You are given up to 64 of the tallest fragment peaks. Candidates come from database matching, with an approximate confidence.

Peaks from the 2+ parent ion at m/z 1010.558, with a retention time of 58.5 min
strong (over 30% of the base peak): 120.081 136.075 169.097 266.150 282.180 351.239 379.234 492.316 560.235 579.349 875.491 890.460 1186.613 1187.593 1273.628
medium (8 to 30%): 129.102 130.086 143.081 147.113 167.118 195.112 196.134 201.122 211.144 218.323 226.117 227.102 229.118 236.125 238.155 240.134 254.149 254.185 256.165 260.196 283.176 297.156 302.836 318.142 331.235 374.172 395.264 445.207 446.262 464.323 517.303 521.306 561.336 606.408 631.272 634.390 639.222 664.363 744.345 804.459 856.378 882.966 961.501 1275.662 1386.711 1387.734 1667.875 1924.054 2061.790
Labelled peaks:
| m/z | ion |
|---|---|
| 147.113 | y1 +K |
| 260.196 | y2 +L |
| 331.235 | y3 +A |
| 446.262 | y4 +D |
| 517.303 | y5 +A |
| 664.363 | y6 +F |
| 890.460 | y8 +PE |
| 961.501 | y9 +A |
| 1186.613 | y11 +PQ |
| 1273.628 | y12 +S |
| 1386.711 | y13 +L |
| 1667.875 | y16 +PAI |
| 882.966 | y17(2+) +P |
| 143.081 | b2 +AA |
| 256.165 | b3 +L |
| 521.306 | b6 +PPA |
| 634.390 | b7 +I |
| 129.102 | y1-18 |
| 130.086 | y1-17 |
| 238.155 | b3-18 |
| 266.150 | internal PPA |
| 282.180 | internal ALP |
| 297.156 | internal PQA |
| 374.172 | internal PEF |
| 379.234 | internal ALPP |
| 395.264 | internal PAIL |
| 445.207 | internal APEF |
| 492.316 | internal PPAIL |
| 560.235 | internal PEFAD |
| 579.349 | internal PPAILS |
| 631.272 | internal PEFADA |
| 120.081 | imm(F) |
Possible peptides:
  AALPPAILSPQAPEFADALK (confidence 99%)
Modifications: none
Elemental formula: C94H150N22O27
Bond coverage: 15 of 19
From protein: Laccase abr2 (abr2, E9RBR0)
Cleavage: one end was not made by the enzyme
Order not shown by the fragments: P5-A6, P10-Q11, P13-E14

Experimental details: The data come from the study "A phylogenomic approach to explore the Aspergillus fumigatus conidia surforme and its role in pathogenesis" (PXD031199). Sample details: material: conidial surface peptides (trypsin shaving); medium: potato dextrose agar. Digest: trypsin. Spectrometer: Q Exactive HF.